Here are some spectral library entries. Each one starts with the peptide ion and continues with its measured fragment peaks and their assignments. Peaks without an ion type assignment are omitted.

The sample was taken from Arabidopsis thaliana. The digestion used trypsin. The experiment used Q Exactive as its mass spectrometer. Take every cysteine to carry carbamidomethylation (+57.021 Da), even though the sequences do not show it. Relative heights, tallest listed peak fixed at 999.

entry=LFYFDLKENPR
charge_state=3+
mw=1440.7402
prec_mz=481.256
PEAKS
378.727 ... 244 y6^2+; 426.168 ... 243 int(YFD); 436.239 ... 216 y7^2+; 509.772 ... 549 y8^2+; 515.259 ... 474 y4;
591.300 ... 695 y9^2+; 643.355 ... 608 y5; 664.837 ... 363 y10^2+; 756.441 ... 553 y6; 871.463 ... 999 y7;
1018.536 ... 653 y8
END
P(correct): 0.99

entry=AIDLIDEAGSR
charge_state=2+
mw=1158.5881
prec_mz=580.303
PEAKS
300.158 ... 401 b3; 413.241 ... 126 b4; 519.252 ... 263 y5; 634.281 ... 731 y6; 860.448 ... 230 y8;
957.461 ... 59 y9-H2O; 975.477 ... 999 y9
END
P(correct): 0.99